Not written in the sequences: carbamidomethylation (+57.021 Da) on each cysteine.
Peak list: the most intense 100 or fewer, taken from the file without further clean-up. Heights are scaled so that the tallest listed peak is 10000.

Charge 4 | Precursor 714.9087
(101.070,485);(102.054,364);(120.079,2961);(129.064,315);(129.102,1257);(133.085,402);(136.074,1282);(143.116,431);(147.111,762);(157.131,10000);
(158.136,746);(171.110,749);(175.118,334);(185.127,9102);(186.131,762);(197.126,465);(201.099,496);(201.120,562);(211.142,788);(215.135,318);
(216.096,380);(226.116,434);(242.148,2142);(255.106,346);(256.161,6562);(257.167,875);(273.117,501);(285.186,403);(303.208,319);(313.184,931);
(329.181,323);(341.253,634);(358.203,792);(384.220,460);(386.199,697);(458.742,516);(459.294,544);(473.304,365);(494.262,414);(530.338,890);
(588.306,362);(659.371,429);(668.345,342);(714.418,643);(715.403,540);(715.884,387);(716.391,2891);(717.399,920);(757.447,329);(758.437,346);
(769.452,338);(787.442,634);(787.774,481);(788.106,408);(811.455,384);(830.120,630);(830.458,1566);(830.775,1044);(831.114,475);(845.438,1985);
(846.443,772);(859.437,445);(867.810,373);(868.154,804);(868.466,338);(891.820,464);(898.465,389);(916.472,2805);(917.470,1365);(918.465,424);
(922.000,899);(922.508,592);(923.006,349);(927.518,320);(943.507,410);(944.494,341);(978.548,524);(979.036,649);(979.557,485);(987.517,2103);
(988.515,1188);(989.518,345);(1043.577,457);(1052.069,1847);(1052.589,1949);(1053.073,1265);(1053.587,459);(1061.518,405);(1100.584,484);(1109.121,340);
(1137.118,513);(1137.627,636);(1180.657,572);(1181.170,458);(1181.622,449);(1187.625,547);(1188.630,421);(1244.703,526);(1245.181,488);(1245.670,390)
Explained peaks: 147.111 = y1, 303.208 = y2, 459.294 = y4, 530.338 = y5, 659.371 = y6, 845.438 = y8, 916.472 = y9, 458.742 = y9++, 987.517 = y10, 494.262 = y10++, 1100.584 = y11, 1187.625 = y12, 922.000 = y18++, 978.548 = y19++, 1052.069 = y20++, 1137.118 = y22++, 758.437 = y22+++, 1180.657 = y23++, 787.442 = y23+++, 1244.703 = y25++, 830.120 = y25+++, 867.810 = y26+++, 185.127 = b2, 256.161 = b3, 129.102 = y1-H2O, 898.465 = y9-H2O, 1043.577 = y20-NH3++, 157.131 = a2, 101.070 = internal GA-CO, 129.064 = internal GA, 143.116 = internal LG-CO, 171.110 = internal LG, 197.126 = internal PV, 201.120 = internal SL, 216.096 = internal GAS, 242.148 = internal ALG, 273.117 = internal GASG, 313.184 = internal ALGA, 329.181 = internal LGAS, 102.054 = imm E, 120.079 = imm F, 158.136 = a2 M+1, 186.131 = b2 M+1, 787.774 = y23+++ M+1, 788.106 = y23+++ M+2, 830.458 = y25+++ M+1, 846.443 = y8 M+1, 917.470 = y9 M+1, 922.508 = y18++ M+1, 923.006 = y18++ M+2, 988.515 = y10 M+1, 989.518 = y10 M+2, 1137.627 = y22++ M+1, 1188.630 = y12 M+1
Proposed peptides:
1) ALALGASGIFIGRPVVFSLAAEGEAGVRK	near certain
Monoisotopic mass: 2855.6021 Da; Share of listed intensity explained: 70%; Backbone bonds with an ion: 18 of 28; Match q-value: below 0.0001

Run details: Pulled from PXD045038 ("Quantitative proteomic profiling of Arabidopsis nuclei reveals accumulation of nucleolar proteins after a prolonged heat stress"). The sample under study is from Arabidopsis thaliana. Experimental condition: strain: Col-0; material: seedling nuclei; time: 15-day-old seedlings; medium: MS medium with 1% sucrose; extract: nuclear protein extract. Digestion: trypsin. The mass spectrometer used for acquisition was Q Exactive Plus.